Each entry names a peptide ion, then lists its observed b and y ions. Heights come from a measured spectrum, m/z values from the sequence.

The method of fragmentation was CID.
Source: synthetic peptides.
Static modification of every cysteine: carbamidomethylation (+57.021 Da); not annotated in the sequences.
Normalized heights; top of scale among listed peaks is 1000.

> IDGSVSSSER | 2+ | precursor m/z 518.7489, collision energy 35
-----
(175.119 18) [y1]
(229.118 184) [b2]
(283.132 4) [y5++]
(286.140 48) [b3]
(304.162 24) [y2]
(332.667 8) [y6++]
(373.172 64) [b4]
(376.183 4) [y7++]
(391.194 91) [y3]
(404.693 24) [y8++]
(462.207 17) [y9++]
(472.240 163) [b5]
(478.226 200) [y4]
(559.272 17) [b6]
(565.258 1000) [y5]
(646.304 19) [b7]
(664.326 371) [y6]
(733.336 9) [b8]
(751.358 68) [y7]
(808.380 566) [y8]
(862.379 9) [b9]
(923.406 149) [y9]
-----

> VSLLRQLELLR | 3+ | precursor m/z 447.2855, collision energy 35
-----
(175.119 10) [y1]
(187.108 89) [b2]
(201.147 8) [y3++]
(265.668 5) [y4++]
(285.192 7) [b5++]
(288.203 19) [y2]
(300.192 22) [b3]
(322.211 12) [y5++]
(349.221 16) [b6++]
(386.240 16) [y6++]
(401.287 86) [y3]
(405.763 76) [b7++]
(413.276 15) [b4]
(464.290 78) [y7++]
(470.285 68) [b8++]
(520.832 298) [y8++]
(526.827 13) [b9++]
(530.330 102) [y4]
(569.377 16) [b5]
(577.374 1000) [y9++]
(583.369 6) [b10++]
(620.890 573) [y10++]
(643.414 31) [y5]
(697.436 11) [b6]
(771.472 8) [y6]
(810.520 6) [b7]
-----

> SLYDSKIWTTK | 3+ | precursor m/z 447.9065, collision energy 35
-----
(147.113 5) [y1]
(175.108 2) [y3++]
(201.123 168) [b2]
(248.160 2) [y2]
(268.147 4) [y4++]
(324.689 7) [y5++]
(347.674 5) [b6++]
(349.208 10) [y3]
(364.187 17) [b3]
(388.737 6) [y6++]
(404.216 5) [b7++]
(432.253 263) [y7++]
(479.214 34) [b4]
(489.766 135) [y8++]
(497.256 3) [b8++]
(535.287 17) [y4]
(547.779 7) [b9++]
(566.246 4) [b5]
(571.298 1000) [y9++]
(598.303 7) [b10++]
(627.840 35) [y10++]
(648.372 12) [y5]
(694.341 7) [b6]
(776.466 1) [y6]
(807.425 2) [b7]
(863.499 3) [y7]
(978.525 1) [y8]
(993.504 1) [b8]
-----

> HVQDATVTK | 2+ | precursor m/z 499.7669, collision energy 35
-----
(147.113 22) [y1]
(237.135 420) [b2]
(248.160 161) [y2]
(260.160 4) [y5++]
(276.132 5) [b5++]
(326.656 2) [b6++]
(347.229 152) [y3]
(365.193 15) [b3]
(376.190 9) [b7++]
(381.703 9) [y7++]
(426.714 94) [b8++]
(431.237 92) [y8++]
(448.277 39) [y4]
(480.220 359) [b4]
(519.314 355) [y5]
(551.257 38) [b5]
(634.341 289) [y6]
(652.305 76) [b6]
(751.373 273) [b7]
(762.399 1000) [y7]
(852.421 152) [b8]
(861.468 595) [y8]
-----

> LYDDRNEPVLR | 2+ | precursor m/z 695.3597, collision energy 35
-----
(277.155 15) [b2]
(288.203 26) [y2]
(307.187 6) [y5++]
(332.158 1) [b5++]
(364.208 2) [y6++]
(387.271 18) [y3]
(389.180 4) [b6++]
(392.182 9) [b3]
(453.701 5) [b7++]
(484.324 825) [y4]
(499.773 1000) [y8++]
(502.228 24) [b8++]
(507.209 10) [b4]
(551.762 20) [b9++]
(557.286 94) [y9++]
(608.304 9) [b10++]
(613.367 83) [y5]
(638.818 51) [y10++]
(663.310 84) [b5]
(727.410 205) [y6]
(777.353 64) [b6]
(883.511 3) [y7]
(906.395 543) [b7]
(998.538 2) [y8]
(1003.448 8) [b8]
(1102.516 121) [b9]
(1113.565 4) [y9]
(1215.600 207) [b10]
(1276.628 1) [y10]
-----

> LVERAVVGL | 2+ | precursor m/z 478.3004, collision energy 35
-----
(132.102 1) [y1]
(189.123 460) [y2]
(213.160 126) [b2]
(249.655 1) [b4++]
(285.174 1) [b5++]
(288.192 340) [y3]
(334.708 28) [b6++]
(342.202 68) [b3]
(372.224 6) [y7++]
(384.242 96) [b7++]
(387.260 27) [y4]
(412.753 160) [b8++]
(421.758 35) [y8++]
(458.297 25) [y5]
(498.303 33) [b4]
(569.341 50) [b5]
(614.398 45) [y6]
(668.409 690) [b6]
(743.441 418) [y7]
(767.477 1000) [b7]
(824.499 168) [b8]
(842.509 28) [y8]
-----

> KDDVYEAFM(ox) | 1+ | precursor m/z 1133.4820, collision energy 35
-----
(313.122 1) [y2]
(359.156 10) [b3]
(384.159 14) [y3]
(458.225 28) [b4]
(513.201 11) [y4]
(621.288 102) [b5]
(676.265 78) [y5]
(750.330 273) [b6]
(775.333 41) [y6]
(821.368 448) [b7]
(890.360 11) [y7]
(968.436 1000) [b8]
(1005.387 13) [y8]
-----

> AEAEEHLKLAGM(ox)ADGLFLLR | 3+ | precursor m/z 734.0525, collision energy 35
-----
(272.124 74) [b3]
(274.681 8) [y4++]
(288.203 112) [y2]
(331.223 17) [y5++]
(334.138 3) [b6++]
(401.167 279) [b4]
(401.287 279) [y3]
(417.248 17) [y7++]
(452.766 61) [y8++]
(454.727 93) [b8++]
(511.269 103) [b9++]
(526.284 85) [y9++]
(530.209 132) [b5]
(546.788 429) [b10++]
(548.355 832) [y4]
(554.795 105) [y10++]
(575.299 89) [b11++]
(590.313 134) [y11++]
(648.816 352) [b12++]
(661.440 328) [y5]
(684.335 299) [b13++]
(710.903 669) [y13++]
(718.461 1000) [y6]
(741.848 55) [b14++]
(767.445 480) [y14++]
(770.359 100) [b15++]
(780.352 503) [b7]
(826.901 261) [b16++]
(833.488 888) [y7]
(835.974 487) [y15++]
(900.495 820) [y16++]
(904.525 728) [y8]
(908.447 238) [b8]
(956.977 246) [b18++]
(1013.519 228) [b19++]
(1021.531 174) [b9]
(1051.560 103) [y9]
(1065.057 37) [y19++]
(1092.568 281) [b10]
(1108.582 468) [y10]
(1149.590 89) [b11]
(1179.619 158) [y11]
(1292.703 68) [y12]
(1296.625 18) [b12]
(1420.798 10) [y13]
(1533.882 6) [y14]
-----

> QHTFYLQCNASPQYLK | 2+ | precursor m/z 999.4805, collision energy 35
-----
(367.172 16) [b3]
(423.260 105) [y3]
(514.241 21) [b4]
(539.742 2) [b8++]
(551.319 21) [y4]
(596.764 3) [b9++]
(632.282 104) [b10++]
(648.372 1000) [y5]
(661.332 120) [y11++]
(677.304 55) [b5]
(724.325 4) [b12++]
(735.404 534) [y6]
(742.864 12) [y12++]
(788.354 21) [b13++]
(790.388 121) [b6]
(806.441 150) [y7]
(816.398 16) [y13++]
(866.922 87) [y14++]
(869.886 61) [b14++]
(918.447 180) [b7]
(920.484 243) [y8]
(935.451 97) [y15++]
(1078.477 36) [b8]
(1080.514 646) [y9]
(1192.520 107) [b9]
(1208.573 608) [y10]
(1263.557 89) [b10]
(1321.657 643) [y11]
(1350.590 175) [b11]
(1447.642 6) [b12]
(1484.720 397) [y12]
(1575.701 20) [b13]
(1631.789 184) [y13]
(1732.836 247) [y14]
(1738.764 17) [b14]
(1851.848 6) [b15]
(1869.895 1) [y15]
-----